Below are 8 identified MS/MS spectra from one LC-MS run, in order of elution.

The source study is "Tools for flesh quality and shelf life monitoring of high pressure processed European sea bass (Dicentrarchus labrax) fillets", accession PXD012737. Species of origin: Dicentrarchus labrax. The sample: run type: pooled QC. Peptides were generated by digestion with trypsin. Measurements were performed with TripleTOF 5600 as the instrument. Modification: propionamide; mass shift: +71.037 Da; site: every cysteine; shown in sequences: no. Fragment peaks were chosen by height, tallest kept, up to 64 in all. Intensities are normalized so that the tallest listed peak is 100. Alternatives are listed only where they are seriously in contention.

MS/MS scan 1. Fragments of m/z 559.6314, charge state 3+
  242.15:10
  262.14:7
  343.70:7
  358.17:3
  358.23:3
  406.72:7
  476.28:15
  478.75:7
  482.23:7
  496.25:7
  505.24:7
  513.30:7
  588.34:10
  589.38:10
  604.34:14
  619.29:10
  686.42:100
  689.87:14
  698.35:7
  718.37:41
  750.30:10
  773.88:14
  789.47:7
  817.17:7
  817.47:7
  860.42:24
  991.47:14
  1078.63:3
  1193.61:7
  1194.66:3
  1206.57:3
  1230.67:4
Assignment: LQGGKDFNMPLTISR 99%
Mods: none
Bonds covered: 7 of 14
Assignments:
  242.15:10 "b_2+"
  262.14:7 "unassigned"
  343.70:7 "unassigned"
  358.17:3 "unassigned"
  358.23:3 "unassigned"
  406.72:7 "unassigned"
  476.28:15 "y_4+"
  478.75:7 "unassigned"
  482.23:7 "unassigned"
  496.25:7 "unassigned"
  505.24:7 "internal-KDFN"
  513.30:7 "unassigned"
  588.34:10 "unassigned"
  589.38:10 "y_5+"
  604.34:14 "unassigned"
  619.29:10 "unassigned"
  686.42:100 "y_6+"
  689.87:14 "y_12++"
  698.35:7 "unassigned"
  718.37:41 "y_13++"
  750.30:10 "unassigned"
  773.88:14 "y_14-NH3++"
  789.47:7 "unassigned"
  817.17:7 "unassigned"
  817.47:7 "y_7+"
  860.42:24 "b_8+"
  991.47:14 "b_9+"
  1078.63:3 "unassigned"
  1193.61:7 "y_10+"
  1194.66:3 "unassigned"
  1206.57:3 "unassigned"
  1230.67:4 "unassigned"

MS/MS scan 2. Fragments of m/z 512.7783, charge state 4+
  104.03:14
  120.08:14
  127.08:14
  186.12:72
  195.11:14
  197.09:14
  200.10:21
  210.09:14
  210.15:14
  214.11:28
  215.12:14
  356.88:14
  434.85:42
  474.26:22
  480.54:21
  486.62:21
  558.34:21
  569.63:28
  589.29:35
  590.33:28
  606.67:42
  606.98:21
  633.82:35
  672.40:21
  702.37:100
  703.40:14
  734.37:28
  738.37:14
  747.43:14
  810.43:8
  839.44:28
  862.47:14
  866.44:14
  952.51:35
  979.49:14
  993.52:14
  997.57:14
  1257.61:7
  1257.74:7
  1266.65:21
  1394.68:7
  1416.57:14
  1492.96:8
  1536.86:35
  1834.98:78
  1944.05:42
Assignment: NVQAQLKDAQLHLDDALR 90%
Mods: none
Bonds covered: 8 of 17
Assignments:
  104.03:14 "unassigned"
  120.08:14 "unassigned"
  127.08:14 "unassigned"
  186.12:72 "a_2+"
  195.11:14 "unassigned"
  197.09:14 "b_2-NH3+"
  200.10:21 "internal-QA"
  210.09:14 "unassigned"
  210.15:14 "unassigned"
  214.11:28 "unassigned"
  215.12:14 "unassigned"
  356.88:14 "unassigned"
  434.85:42 "unassigned"
  474.26:22 "y_4+"
  480.54:21 "unassigned"
  486.62:21 "unassigned"
  558.34:21 "unassigned"
  569.63:28 "y_15+++"
  589.29:35 "y_5+"
  590.33:28 "unassigned"
  606.67:42 "unassigned"
  606.98:21 "unassigned"
  633.82:35 "y_11++"
  672.40:21 "unassigned"
  702.37:100 "y_6+"
  703.40:14 "unassigned"
  734.37:28 "unassigned"
  738.37:14 "unassigned"
  747.43:14 "unassigned"
  810.43:8 "unassigned"
  839.44:28 "y_7+"
  862.47:14 "unassigned"
  866.44:14 "unassigned"
  952.51:35 "y_8+"
  979.49:14 "unassigned"
  993.52:14 "unassigned"
  997.57:14 "unassigned"
  1257.61:7 "unassigned"
  1257.74:7 "unassigned"
  1266.65:21 "y_11+"
  1394.68:7 "unassigned"
  1416.57:14 "unassigned"
  1492.96:8 "unassigned"
  1536.86:35 "unassigned"
  1834.98:78 "y_16+"
  1944.05:42 "unassigned"

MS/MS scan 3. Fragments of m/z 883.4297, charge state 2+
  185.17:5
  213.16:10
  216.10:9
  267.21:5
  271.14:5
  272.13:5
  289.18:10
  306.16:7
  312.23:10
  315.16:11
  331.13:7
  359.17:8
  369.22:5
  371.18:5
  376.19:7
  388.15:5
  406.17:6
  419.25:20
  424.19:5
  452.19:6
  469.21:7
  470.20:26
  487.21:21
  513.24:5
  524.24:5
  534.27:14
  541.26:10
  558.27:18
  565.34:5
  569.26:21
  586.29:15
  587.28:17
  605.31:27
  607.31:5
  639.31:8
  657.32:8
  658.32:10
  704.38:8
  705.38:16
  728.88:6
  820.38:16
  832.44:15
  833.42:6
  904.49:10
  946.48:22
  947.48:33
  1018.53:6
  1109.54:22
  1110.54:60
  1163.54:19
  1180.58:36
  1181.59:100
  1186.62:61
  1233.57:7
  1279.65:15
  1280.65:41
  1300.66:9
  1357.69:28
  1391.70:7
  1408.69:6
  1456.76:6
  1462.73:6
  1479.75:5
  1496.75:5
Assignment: VGDSQVAYNQVADIMR 99%
Mods: none
Bonds covered: 10 of 15
Assignments:
  185.17:5 "unassigned"
  213.16:10 "unassigned"
  216.10:9 "unassigned"
  267.21:5 "unassigned"
  271.14:5 "unassigned"
  272.13:5 "unassigned"
  289.18:10 "unassigned"
  306.16:7 "y_2+"
  312.23:10 "unassigned"
  315.16:11 "unassigned"
  331.13:7 "internal-DSQ"
  359.17:8 "unassigned"
  369.22:5 "unassigned"
  371.18:5 "unassigned"
  376.19:7 "unassigned"
  388.15:5 "unassigned"
  406.17:6 "unassigned"
  419.25:20 "y_3+"
  424.19:5 "unassigned"
  452.19:6 "unassigned"
  469.21:7 "b_5-H2O+"
  470.20:26 "b_5-NH3+"
  487.21:21 "b_5+"
  513.24:5 "unassigned"
  524.24:5 "unassigned"
  534.27:14 "y_4+"
  541.26:10 "unassigned"
  558.27:18 "unassigned"
  565.34:5 "unassigned"
  569.26:21 "b_6-NH3+"
  586.29:15 "b_6+"
  587.28:17 "unassigned"
  605.31:27 "y_5+"
  607.31:5 "unassigned"
  639.31:8 "b_7-H2O+"
  657.32:8 "b_7+"
  658.32:10 "unassigned"
  704.38:8 "y_6+"
  705.38:16 "unassigned"
  728.88:6 "unassigned"
  820.38:16 "b_8+"
  832.44:15 "y_7+"
  833.42:6 "unassigned"
  904.49:10 "unassigned"
  946.48:22 "y_8+"
  947.48:33 "unassigned"
  1018.53:6 "unassigned"
  1109.54:22 "y_9+"
  1110.54:60 "unassigned"
  1163.54:19 "unassigned"
  1180.58:36 "y_10+"
  1181.59:100 "unassigned"
  1186.62:61 "unassigned"
  1233.57:7 "unassigned"
  1279.65:15 "y_11+"
  1280.65:41 "unassigned"
  1300.66:9 "unassigned"
  1357.69:28 "unassigned"
  1391.70:7 "unassigned"
  1408.69:6 "unassigned"
  1456.76:6 "unassigned"
  1462.73:6 "unassigned"
  1479.75:5 "unassigned"
  1496.75:5 "unassigned"

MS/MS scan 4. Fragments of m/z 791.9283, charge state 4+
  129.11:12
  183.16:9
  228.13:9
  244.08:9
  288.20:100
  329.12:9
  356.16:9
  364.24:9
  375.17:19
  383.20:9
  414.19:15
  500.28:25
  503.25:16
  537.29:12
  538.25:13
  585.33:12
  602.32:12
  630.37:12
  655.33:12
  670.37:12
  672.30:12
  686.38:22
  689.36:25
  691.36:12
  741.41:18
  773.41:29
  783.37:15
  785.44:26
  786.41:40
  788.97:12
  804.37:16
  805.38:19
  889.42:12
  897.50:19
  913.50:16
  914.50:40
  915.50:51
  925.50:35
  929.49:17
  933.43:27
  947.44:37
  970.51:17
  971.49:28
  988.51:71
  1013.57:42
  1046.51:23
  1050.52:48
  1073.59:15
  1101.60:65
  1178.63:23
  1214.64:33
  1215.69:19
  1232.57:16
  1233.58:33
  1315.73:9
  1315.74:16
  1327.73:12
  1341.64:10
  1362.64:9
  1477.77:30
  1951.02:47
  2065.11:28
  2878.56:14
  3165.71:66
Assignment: STTLRVDQSILTGESVSVIKHNEAVPDLR 90%
Mods: none
Bonds covered: 9 of 28
Assignments:
  129.11:12 "unassigned"
  183.16:9 "unassigned"
  228.13:9 "unassigned"
  244.08:9 "unassigned"
  288.20:100 "y_2+"
  329.12:9 "unassigned"
  356.16:9 "unassigned"
  364.24:9 "unassigned"
  375.17:19 "unassigned"
  383.20:9 "unassigned"
  414.19:15 "unassigned"
  500.28:25 "y_4+"
  503.25:16 "unassigned"
  537.29:12 "unassigned"
  538.25:13 "unassigned"
  585.33:12 "unassigned"
  602.32:12 "unassigned"
  630.37:12 "unassigned"
  655.33:12 "unassigned"
  670.37:12 "unassigned"
  672.30:12 "unassigned"
  686.38:22 "unassigned"
  689.36:25 "unassigned"
  691.36:12 "unassigned"
  741.41:18 "unassigned"
  773.41:29 "b_7+"
  783.37:15 "unassigned"
  785.44:26 "unassigned"
  786.41:40 "b_15-NH3++"
  788.97:12 "unassigned"
  804.37:16 "unassigned"
  805.38:19 "unassigned"
  889.42:12 "unassigned"
  897.50:19 "unassigned"
  913.50:16 "unassigned"
  914.50:40 "unassigned"
  915.50:51 "unassigned"
  925.50:35 "y_17++"
  929.49:17 "unassigned"
  933.43:27 "unassigned"
  947.44:37 "unassigned"
  970.51:17 "b_9-H2O+"
  971.49:28 "b_9-NH3+"
  988.51:71 "b_9+"
  1013.57:42 "unassigned"
  1046.51:23 "unassigned"
  1050.52:48 "y_9+"
  1073.59:15 "unassigned"
  1101.60:65 "b_10+"
  1178.63:23 "y_10+"
  1214.64:33 "unassigned"
  1215.69:19 "unassigned"
  1232.57:16 "unassigned"
  1233.58:33 "unassigned"
  1315.73:9 "b_12+"
  1315.74:16 "unassigned"
  1327.73:12 "unassigned"
  1341.64:10 "unassigned"
  1362.64:9 "unassigned"
  1477.77:30 "unassigned"
  1951.02:47 "y_18+"
  2065.11:28 "unassigned"
  2878.56:14 "unassigned"
  3165.71:66 "unassigned"

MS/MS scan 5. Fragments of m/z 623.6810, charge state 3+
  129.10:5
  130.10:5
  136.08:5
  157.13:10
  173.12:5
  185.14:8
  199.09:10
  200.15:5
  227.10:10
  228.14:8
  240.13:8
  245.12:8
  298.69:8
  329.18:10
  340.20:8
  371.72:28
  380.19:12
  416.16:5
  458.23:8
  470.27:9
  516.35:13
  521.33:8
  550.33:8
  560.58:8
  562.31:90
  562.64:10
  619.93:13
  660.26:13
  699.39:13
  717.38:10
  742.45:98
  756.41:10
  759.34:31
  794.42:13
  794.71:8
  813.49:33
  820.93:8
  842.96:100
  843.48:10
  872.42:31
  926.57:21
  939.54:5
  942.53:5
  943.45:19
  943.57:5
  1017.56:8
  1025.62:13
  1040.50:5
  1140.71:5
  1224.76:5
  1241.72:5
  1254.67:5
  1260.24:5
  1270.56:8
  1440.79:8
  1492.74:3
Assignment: ALPFWNDVIAPEIKAGK 99%
Mods: none
Bonds covered: 8 of 16
Assignments:
  129.10:5 "unassigned"
  130.10:5 "unassigned"
  136.08:5 "unassigned"
  157.13:10 "unassigned"
  173.12:5 "unassigned"
  185.14:8 "unassigned"
  199.09:10 "unassigned"
  200.15:5 "unassigned"
  227.10:10 "internal-PE"
  228.14:8 "unassigned"
  240.13:8 "unassigned"
  245.12:8 "unassigned"
  298.69:8 "unassigned"
  329.18:10 "unassigned"
  340.20:8 "unassigned"
  371.72:28 "y_7++"
  380.19:12 "unassigned"
  416.16:5 "internal-WND"
  458.23:8 "unassigned"
  470.27:9 "unassigned"
  516.35:13 "y_5+"
  521.33:8 "unassigned"
  550.33:8 "unassigned"
  560.58:8 "unassigned"
  562.31:90 "y_15+++"
  562.64:10 "unassigned"
  619.93:13 "unassigned"
  660.26:13 "unassigned"
  699.39:13 "unassigned"
  717.38:10 "unassigned"
  742.45:98 "y_7+"
  756.41:10 "unassigned"
  759.34:31 "unassigned"
  794.42:13 "y_14++"
  794.71:8 "unassigned"
  813.49:33 "y_8+"
  820.93:8 "unassigned"
  842.96:100 "y_15++"
  843.48:10 "unassigned"
  872.42:31 "unassigned"
  926.57:21 "y_9+"
  939.54:5 "unassigned"
  942.53:5 "unassigned"
  943.45:19 "b_8+"
  943.57:5 "unassigned"
  1017.56:8 "unassigned"
  1025.62:13 "y_10+"
  1040.50:5 "unassigned"
  1140.71:5 "unassigned"
  1224.76:5 "unassigned"
  1241.72:5 "unassigned"
  1254.67:5 "unassigned"
  1260.24:5 "unassigned"
  1270.56:8 "unassigned"
  1440.79:8 "y_13+"
  1492.74:3 "unassigned"

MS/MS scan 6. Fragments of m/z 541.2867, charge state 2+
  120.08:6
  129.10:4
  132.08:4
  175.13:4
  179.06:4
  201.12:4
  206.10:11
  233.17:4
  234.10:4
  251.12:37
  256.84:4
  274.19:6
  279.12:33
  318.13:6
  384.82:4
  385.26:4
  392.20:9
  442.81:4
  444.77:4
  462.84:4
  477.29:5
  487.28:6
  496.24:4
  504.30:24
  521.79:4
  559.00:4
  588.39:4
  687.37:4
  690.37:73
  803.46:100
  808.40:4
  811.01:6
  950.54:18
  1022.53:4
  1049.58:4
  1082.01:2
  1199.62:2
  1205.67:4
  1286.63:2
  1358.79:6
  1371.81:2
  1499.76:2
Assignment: MFLWMVVR 99%
Mods: none
Bonds covered: 5 of 7
Assignments:
  120.08:6 "imm(F)"
  129.10:4 "unassigned"
  132.08:4 "unassigned"
  175.13:4 "unassigned"
  179.06:4 "unassigned"
  201.12:4 "unassigned"
  206.10:11 "unassigned"
  233.17:4 "unassigned"
  234.10:4 "unassigned"
  251.12:37 "a_2+"
  256.84:4 "unassigned"
  274.19:6 "y_2+"
  279.12:33 "b_2+"
  318.13:6 "unassigned"
  384.82:4 "unassigned"
  385.26:4 "unassigned"
  392.20:9 "b_3+"
  442.81:4 "unassigned"
  444.77:4 "unassigned"
  462.84:4 "unassigned"
  477.29:5 "unassigned"
  487.28:6 "unassigned"
  496.24:4 "unassigned"
  504.30:24 "y_4+"
  521.79:4 "unassigned"
  559.00:4 "unassigned"
  588.39:4 "unassigned"
  687.37:4 "unassigned"
  690.37:73 "y_5+"
  803.46:100 "y_6+"
  808.40:4 "b_6+"
  811.01:6 "unassigned"
  950.54:18 "y_7+"
  1022.53:4 "unassigned"
  1049.58:4 "unassigned"
  1082.01:2 "unassigned"
  1199.62:2 "unassigned"
  1205.67:4 "unassigned"
  1286.63:2 "unassigned"
  1358.79:6 "unassigned"
  1371.81:2 "unassigned"
  1499.76:2 "unassigned"

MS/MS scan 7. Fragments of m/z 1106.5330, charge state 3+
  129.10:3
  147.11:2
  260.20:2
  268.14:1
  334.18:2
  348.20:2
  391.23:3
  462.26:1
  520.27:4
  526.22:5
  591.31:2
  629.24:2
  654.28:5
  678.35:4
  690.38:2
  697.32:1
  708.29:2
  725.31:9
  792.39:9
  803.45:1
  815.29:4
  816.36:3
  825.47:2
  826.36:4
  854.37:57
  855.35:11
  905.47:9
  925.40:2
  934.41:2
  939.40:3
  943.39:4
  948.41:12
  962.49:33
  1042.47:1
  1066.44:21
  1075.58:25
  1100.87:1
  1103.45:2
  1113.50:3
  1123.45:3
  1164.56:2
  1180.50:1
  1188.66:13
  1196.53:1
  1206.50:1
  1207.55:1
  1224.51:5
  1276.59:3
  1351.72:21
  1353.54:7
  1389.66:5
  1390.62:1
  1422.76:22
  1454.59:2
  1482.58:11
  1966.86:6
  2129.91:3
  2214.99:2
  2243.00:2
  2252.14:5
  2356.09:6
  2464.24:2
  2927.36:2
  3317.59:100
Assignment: [-17.0265]-QREEQAEPDGTEEADKVAYLLGLNSAEMLK 99%
Mods: cyclisation to pyroglutamate on the N-terminus
Bonds covered: 24 of 29
Assignments:
  129.10:3 "y_1-H2O+"
  147.11:2 "y_1+"
  260.20:2 "y_2+"
  268.14:1 "b_2+"
  334.18:2 "internal-VAY"
  348.20:2 "unassigned"
  391.23:3 "y_3+"
  462.26:1 "unassigned"
  520.27:4 "y_4+"
  526.22:5 "b_4+"
  591.31:2 "y_5+"
  629.24:2 "internal-PDGTEE"
  654.28:5 "b_5+"
  678.35:4 "y_6+"
  690.38:2 "unassigned"
  697.32:1 "a_6+"
  708.29:2 "b_6-NH3+"
  725.31:9 "b_6+"
  792.39:9 "y_7+"
  803.45:1 "unassigned"
  815.29:4 "unassigned"
  816.36:3 "unassigned"
  825.47:2 "y_15++"
  826.36:4 "a_7+"
  854.37:57 "b_7+"
  855.35:11 "unassigned"
  905.47:9 "y_8+"
  925.40:2 "unassigned"
  934.41:2 "unassigned"
  939.40:3 "b_17-H2O++"
  943.39:4 "unassigned"
  948.41:12 "b_17++"
  962.49:33 "y_9+"
  1042.47:1 "unassigned"
  1066.44:21 "b_9+"
  1075.58:25 "y_10+"
  1100.87:1 "precursor-NH3+++"
  1103.45:2 "unassigned"
  1113.50:3 "b_20-NH3++"
  1123.45:3 "b_10+"
  1164.56:2 "unassigned"
  1180.50:1 "unassigned"
  1188.66:13 "y_11+"
  1196.53:1 "unassigned"
  1206.50:1 "b_11-H2O+"
  1207.55:1 "unassigned"
  1224.51:5 "b_11+"
  1276.59:3 "unassigned"
  1351.72:21 "y_12+"
  1353.54:7 "b_12+"
  1389.66:5 "unassigned"
  1390.62:1 "unassigned"
  1422.76:22 "y_13+"
  1454.59:2 "a_13+"
  1482.58:11 "b_13+"
  1966.86:6 "b_18+"
  2129.91:3 "b_19+"
  2214.99:2 "unassigned"
  2243.00:2 "b_20+"
  2252.14:5 "y_21+"
  2356.09:6 "b_21+"
  2464.24:2 "y_23+"
  2927.36:2 "b_27+"
  3317.59:100 "precursor+"

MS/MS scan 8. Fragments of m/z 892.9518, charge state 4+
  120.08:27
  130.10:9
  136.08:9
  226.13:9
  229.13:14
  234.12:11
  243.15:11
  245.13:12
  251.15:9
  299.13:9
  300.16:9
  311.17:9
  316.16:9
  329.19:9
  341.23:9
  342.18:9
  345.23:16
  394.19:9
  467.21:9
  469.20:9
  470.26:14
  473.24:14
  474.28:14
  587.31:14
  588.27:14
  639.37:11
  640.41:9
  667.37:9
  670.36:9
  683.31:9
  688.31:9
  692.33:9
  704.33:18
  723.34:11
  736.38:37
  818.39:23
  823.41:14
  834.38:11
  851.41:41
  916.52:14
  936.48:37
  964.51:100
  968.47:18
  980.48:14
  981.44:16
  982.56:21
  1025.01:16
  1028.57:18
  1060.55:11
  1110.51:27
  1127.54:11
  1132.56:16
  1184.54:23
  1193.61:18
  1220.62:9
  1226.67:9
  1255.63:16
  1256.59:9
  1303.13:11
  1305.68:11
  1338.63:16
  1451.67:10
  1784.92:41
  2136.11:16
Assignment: RVDFEGFLPMLQSIINNPNKAGFEDYVEGLR 90%
Mods: none
Bonds covered: 11 of 30
Assignments:
  120.08:27 "b_2-NH3++"
  130.10:9 "unassigned"
  136.08:9 "unassigned"
  226.13:9 "unassigned"
  229.13:14 "y_4-NH3++"
  234.12:11 "unassigned"
  243.15:11 "unassigned"
  245.13:12 "unassigned"
  251.15:9 "unassigned"
  299.13:9 "unassigned"
  300.16:9 "unassigned"
  311.17:9 "unassigned"
  316.16:9 "unassigned"
  329.19:9 "unassigned"
  341.23:9 "unassigned"
  342.18:9 "internal-LPM"
  345.23:16 "y_3+"
  394.19:9 "unassigned"
  467.21:9 "unassigned"
  469.20:9 "unassigned"
  470.26:14 "unassigned"
  473.24:14 "unassigned"
  474.28:14 "unassigned"
  587.31:14 "unassigned"
  588.27:14 "b_10-NH3++"
  639.37:11 "unassigned"
  640.41:9 "unassigned"
  667.37:9 "unassigned"
  670.36:9 "internal-PMLQSI"
  683.31:9 "unassigned"
  688.31:9 "unassigned"
  692.33:9 "unassigned"
  704.33:18 "b_6+"
  723.34:11 "unassigned"
  736.38:37 "unassigned"
  818.39:23 "unassigned"
  823.41:14 "a_7+"
  834.38:11 "b_7-NH3+"
  851.41:41 "b_7+"
  916.52:14 "unassigned"
  936.48:37 "unassigned"
  964.51:100 "b_8+"
  968.47:18 "y_17++"
  980.48:14 "y_8+"
  981.44:16 "unassigned"
  982.56:21 "unassigned"
  1025.01:16 "y_18++"
  1028.57:18 "unassigned"
  1060.55:11 "unassigned"
  1110.51:27 "y_9-NH3+"
  1127.54:11 "y_9+"
  1132.56:16 "y_20++"
  1184.54:23 "y_10+"
  1193.61:18 "unassigned"
  1220.62:9 "unassigned"
  1226.67:9 "unassigned"
  1255.63:16 "unassigned"
  1256.59:9 "unassigned"
  1303.13:11 "y_23++"
  1305.68:11 "b_11+"
  1338.63:16 "unassigned"
  1451.67:10 "unassigned"
  1784.92:41 "unassigned"
  2136.11:16 "y_19+"